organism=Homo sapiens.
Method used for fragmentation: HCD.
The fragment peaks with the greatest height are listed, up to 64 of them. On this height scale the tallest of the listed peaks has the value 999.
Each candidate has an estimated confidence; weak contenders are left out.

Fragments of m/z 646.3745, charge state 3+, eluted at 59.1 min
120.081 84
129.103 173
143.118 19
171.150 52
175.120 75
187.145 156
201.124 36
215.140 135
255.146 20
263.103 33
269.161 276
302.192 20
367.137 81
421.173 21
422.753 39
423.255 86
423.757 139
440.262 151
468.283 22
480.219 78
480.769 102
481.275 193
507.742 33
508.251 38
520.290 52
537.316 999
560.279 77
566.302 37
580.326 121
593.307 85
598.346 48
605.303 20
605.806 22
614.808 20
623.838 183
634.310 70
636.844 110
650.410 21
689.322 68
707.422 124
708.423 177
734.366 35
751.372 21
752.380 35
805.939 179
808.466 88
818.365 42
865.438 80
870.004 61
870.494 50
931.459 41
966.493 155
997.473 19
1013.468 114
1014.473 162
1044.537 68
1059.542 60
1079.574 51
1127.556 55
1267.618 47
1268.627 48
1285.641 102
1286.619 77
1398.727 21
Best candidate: VVKPLEKVLLEEGEAQR
Reliability: probable, 90%
Competing matches: n/a
PTMs: none
Precursor error: +1.2 ppm
Explained intensity: 13%
Bond coverage: 8 of 16
Order taken from the database: P4-V8, G13-Q16
Ion assignments: 171.15 a(2)+, 175.12 y(1)+, 560.28 y(5)+, 580.33 y(15)+++, 689.32 y(6)+, 805.94 y(14)++, 818.37 y(7)+, 870.00 y(15)++, 931.46 y(8)+, 1044.54 y(9)+